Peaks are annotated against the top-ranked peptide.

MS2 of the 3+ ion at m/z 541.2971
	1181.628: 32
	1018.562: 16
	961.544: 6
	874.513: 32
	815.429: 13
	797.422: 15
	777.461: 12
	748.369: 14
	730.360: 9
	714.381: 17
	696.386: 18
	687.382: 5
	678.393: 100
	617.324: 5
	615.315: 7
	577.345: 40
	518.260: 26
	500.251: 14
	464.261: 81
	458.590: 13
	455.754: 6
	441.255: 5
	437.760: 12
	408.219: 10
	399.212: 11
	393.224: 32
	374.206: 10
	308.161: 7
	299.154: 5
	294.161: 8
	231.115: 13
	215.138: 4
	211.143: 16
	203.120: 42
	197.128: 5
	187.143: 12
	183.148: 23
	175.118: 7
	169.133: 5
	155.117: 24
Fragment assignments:
175.118	y1 +R
393.224	y3 +FA
464.261	y4 +A
577.345	y5 +L
678.393	y6 +T
777.461	y7 +V
874.513	y8 +P
437.760	y8^2
961.544	y9 +S
1018.562	y10 +G
1181.628	y11 +Y
696.386	y13^2 +PI
231.115	b2 +VM
441.255	b4 +PI
748.369	b7 +YGS
687.382	y13-H2O^2
730.360	b7-H2O
203.120	a2
169.133	internal PV-CO
183.148	internal PI-CO
187.143	internal TL-CO
197.128	internal PV
211.143	internal PI
215.138	internal TL
374.206	internal PIY
518.260	internal PIYGS
615.315	internal PIYGSP
Candidate sequences: {"VMPIYGSPVTLAFAR": "99%"}
Chemical formula: C76H120N18O19S | Share of listed intensity explained: 80% | Bonds covered: 11 of 14 | Taxon: Ferrimicrobium acidiphilum | Residues whose order the peaks leave open: V1-M2, P3-I4, F13-A14

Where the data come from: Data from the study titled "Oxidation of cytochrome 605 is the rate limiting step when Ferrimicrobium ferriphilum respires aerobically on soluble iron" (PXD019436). The sample under study is from Ferrimicrobium acidiphilum DSM 19497. Conditions of this sample: strain: DSM 19497; material: cells. The enzyme used for digestion was trypsin. Peptides were fragmented with HCD and the spectra were recorded on Orbitrap Fusion.